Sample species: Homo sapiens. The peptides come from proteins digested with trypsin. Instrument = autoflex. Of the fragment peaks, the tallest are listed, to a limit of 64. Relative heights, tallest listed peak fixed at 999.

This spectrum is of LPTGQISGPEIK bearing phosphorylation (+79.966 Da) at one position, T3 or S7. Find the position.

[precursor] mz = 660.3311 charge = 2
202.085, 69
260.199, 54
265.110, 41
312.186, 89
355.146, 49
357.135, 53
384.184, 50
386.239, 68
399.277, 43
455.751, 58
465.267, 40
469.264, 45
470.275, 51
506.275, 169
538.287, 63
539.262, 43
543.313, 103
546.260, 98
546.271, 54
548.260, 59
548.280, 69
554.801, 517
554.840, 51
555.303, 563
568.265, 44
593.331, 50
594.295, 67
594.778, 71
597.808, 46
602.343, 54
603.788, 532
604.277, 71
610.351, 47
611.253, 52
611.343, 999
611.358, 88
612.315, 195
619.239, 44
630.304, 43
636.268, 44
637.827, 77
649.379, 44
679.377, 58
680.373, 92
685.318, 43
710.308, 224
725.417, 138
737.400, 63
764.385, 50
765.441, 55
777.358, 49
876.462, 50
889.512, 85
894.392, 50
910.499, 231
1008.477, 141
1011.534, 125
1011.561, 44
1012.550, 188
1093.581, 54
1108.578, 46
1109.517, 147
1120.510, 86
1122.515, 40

The site that agrees with b3 at 312.186, y6 at 710.308 and y9 at 1008.477 is S7 and not T3. The modification is assigned to S7: LPTGQIS(+79.97)GPEIK.

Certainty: high
Ions assigned: 260.199 (y2) | 312.186 (b3) | 384.184 (internal PTGQ) | 455.751 (y9-H3PO4++) | 469.264 (y4-NH3) | 506.275 (y10-H3PO4++) | 543.313 (y5) | 546.260 (y10-H2O++) | 554.801 (y11-H3PO4++) | 555.303 (y11-H3PO4++ isotope) | 593.331 (b6-NH3) | 594.778 (y11-H2O++) | 603.788 (y11++) | 610.351 (b6) | 611.343 (prec-H3PO4++) | 679.377 (b7-H3PO4) | 710.308 (y6) | 725.417 (y7-H3PO4) | 777.358 (b7) | 910.499 (y9-H3PO4) | 1008.477 (y9) | 1011.534 (y10-H3PO4) | 1108.578 (y11-H3PO4) | 1109.517 (y10)